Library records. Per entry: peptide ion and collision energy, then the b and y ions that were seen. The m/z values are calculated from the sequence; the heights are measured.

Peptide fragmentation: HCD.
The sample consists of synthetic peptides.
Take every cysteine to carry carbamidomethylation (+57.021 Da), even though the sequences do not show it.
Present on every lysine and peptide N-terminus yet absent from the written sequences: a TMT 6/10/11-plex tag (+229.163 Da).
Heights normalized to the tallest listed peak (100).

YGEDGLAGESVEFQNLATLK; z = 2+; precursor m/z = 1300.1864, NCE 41
  1436.674/4 b12
  1208.563/14 b10
  1121.531/18 b9
  992.489/13 b8
  935.467/28 b7
  888.572/7 y6
  864.430/44 b6
  774.529/10 y5
  751.346/49 b5
  694.325/100 b4
  661.445/31 y4
  590.407/37 y3
  579.298/27 b3
  489.360/32 y2
  450.255/14 b2
  393.234/35 b1
  376.276/77 y1

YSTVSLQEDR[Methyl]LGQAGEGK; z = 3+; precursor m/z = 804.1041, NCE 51
  1008.556/4 b7
  988.562/4 y8
  880.498/7 b6
  875.478/8 y7
  818.457/4 y6
  768.417/12 b11²⁺
  767.414/55 b5
  690.398/19 y5
  680.382/49 b4
  619.361/28 y4
  581.313/98 b3
  562.340/9 y3
  480.266/82 b2
  438.243/4 y7²⁺
  433.297/62 y2
  393.234/100 b1
  376.276/25 y1

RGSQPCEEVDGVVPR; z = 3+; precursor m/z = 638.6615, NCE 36
  1444.669/3 b11
  1272.620/3 b9
  1256.594/9 y11
  1173.552/10 b8
  1159.541/9 y10
  1044.509/5 b7
  999.511/16 y9
  915.467/3 b6
  870.468/26 y8
  821.906/11 b13²⁺
  772.372/22 b12²⁺
  741.425/32 y7
  722.838/28 b11²⁺
  694.327/66 b10²⁺
  658.383/19 b4
  642.357/81 y6
  636.814/23 b9²⁺
  628.801/6 y11²⁺
  587.280/80 b8²⁺
  530.325/8 b3
  527.330/100 y5
  522.758/38 b7²⁺
  470.309/4 y4
  458.237/18 b6²⁺
  386.271/3 b1
  378.222/8 b5²⁺
  371.240/7 y3
  329.695/18 b4²⁺
  321.682/2 y6²⁺
  272.172/23 y2
  265.666/4 b3²⁺
  222.150/1 b2²⁺
  193.639/3 b1²⁺
  175.119/24 y1

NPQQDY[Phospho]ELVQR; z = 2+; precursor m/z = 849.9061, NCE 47
  1184.482/3 b7
  1055.440/3 b6
  1002.429/2 y7
  887.402/12 y6
  812.410/23 b5
  697.383/5 b4
  644.373/5 y5
  569.324/21 b3
  515.330/24 y4
  441.266/10 b2
  402.246/16 y3
  344.213/100 b1
  303.178/25 y2
  175.119/77 y1

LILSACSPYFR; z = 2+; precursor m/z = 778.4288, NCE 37
  1381.739/8 b10
  1234.670/5 b9
  1213.603/42 y10
  1100.519/42 y9
  987.435/35 y8
  974.554/22 b7
  900.403/13 y7
  887.522/18 b6
  829.366/7 y6
  727.492/19 b5
  669.336/10 y5
  656.454/25 b4
  582.303/17 y4
  569.422/32 b3
  485.251/1 y3
  456.338/59 b2
  343.254/100 b1
  322.187/5 y2
  175.119/43 y1

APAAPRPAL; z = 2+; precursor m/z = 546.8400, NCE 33
  793.488/33 b6
  792.473/85 y8
  695.420/3 y7
  624.383/4 y6
  553.346/8 y5
  540.334/41 b4
  481.293/10 b8²⁺
  469.297/8 b3
  445.774/1 b7²⁺
  398.260/2 b2
  397.248/78 b6²⁺
  396.740/9 y8²⁺
  301.207/100 b1
  300.192/30 y3
  203.139/1 y2

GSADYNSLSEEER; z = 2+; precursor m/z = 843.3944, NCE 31
  1511.670/26 b12
  1399.597/10 y12
  1382.627/28 b11
  1312.565/9 y11
  1253.585/20 b10
  1241.528/11 y10
  1126.501/79 y9
  1124.542/12 b9
  1037.510/21 b8
  963.438/10 y8
  924.426/24 b7
  849.395/9 y7
  837.394/21 b6
  762.363/7 y6
  723.351/14 b5
  649.279/10 y5
  562.247/3 y4
  560.288/100 b4
  445.261/11 b3
  433.204/21 y3
  374.224/13 b2
  304.162/57 y2
  287.192/11 b1
  175.119/48 y1

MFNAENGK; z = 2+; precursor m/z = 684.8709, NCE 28
  1008.531/82 y7
  936.445/16 b6
  861.463/61 y6
  822.402/54 b5
  747.420/44 y5
  693.359/36 b4
  622.322/43 b3
  547.340/59 y3
  508.279/44 b2
  433.297/30 y2
  376.276/17 y1
  361.211/100 b1

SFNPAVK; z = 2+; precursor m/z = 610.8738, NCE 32
  904.545/26 y6
  845.472/35 b6
  757.477/30 y5
  746.403/28 b5
  643.434/100 y4
  578.314/89 b3
  546.381/10 y3
  475.344/27 y2
  464.271/34 b2
  376.276/97 y1
  317.202/35 b1

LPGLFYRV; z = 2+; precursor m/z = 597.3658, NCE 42
  920.544/7 b6
  851.477/83 y7
  757.481/34 b5
  754.425/11 y6
  697.403/4 y5
  610.413/58 b4
  584.319/5 y4
  538.826/4 b7²⁺
  497.328/32 b3
  440.307/3 b2
  437.251/5 y3
  426.242/2 y7²⁺
  343.254/100 b1
  274.187/6 y2
  118.086/2 y1

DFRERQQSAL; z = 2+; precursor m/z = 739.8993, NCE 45
  1134.601/8 y9
  831.432/12 y7
  777.409/10 b4
  702.389/27 y6
  674.352/11 b9²⁺
  638.833/6 b8²⁺
  595.317/11 b7²⁺
  567.804/74 y9²⁺
  531.288/16 b6²⁺
  492.266/21 b2
  467.259/20 b5²⁺
  345.197/100 b1
  290.171/3 y3
  203.139/20 y2
  132.102/28 y1

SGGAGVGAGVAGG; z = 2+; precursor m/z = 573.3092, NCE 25
  942.521/32 b10
  843.452/100 b9
  786.431/25 b8
  715.394/18 b7
  658.372/35 b6
  559.304/8 b5
  502.282/4 b4
  488.246/8 y7
  431.225/3 y6
  360.188/6 y5
  303.166/3 y4
  204.098/28 y3
  133.061/6 y2

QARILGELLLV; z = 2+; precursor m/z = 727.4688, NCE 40
  1223.767/10 b9
  1110.683/24 b8
  1096.709/2 y10
  997.599/43 b7
  868.557/2 b6
  811.535/1 b5
  698.451/1 b4
  668.929/5 b10²⁺
  612.387/34 b9²⁺
  585.367/3 b3
  555.845/57 b8²⁺
  499.303/100 b7²⁺
  434.782/4 b6²⁺
  429.266/3 b2
  406.271/2 b5²⁺
  358.229/5 b1
  231.170/13 y2
  118.086/2 y1

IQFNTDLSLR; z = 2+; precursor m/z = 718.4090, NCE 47
  1093.564/2 y9
  965.505/3 y8
  948.499/21 b6
  833.472/1 b5
  818.437/2 y7
  732.424/15 b4
  618.381/18 b3
  603.346/5 y5
  488.319/79 y4
  471.313/70 b2
  375.235/13 y3
  343.254/93 b1
  288.203/14 y2
  175.119/100 y1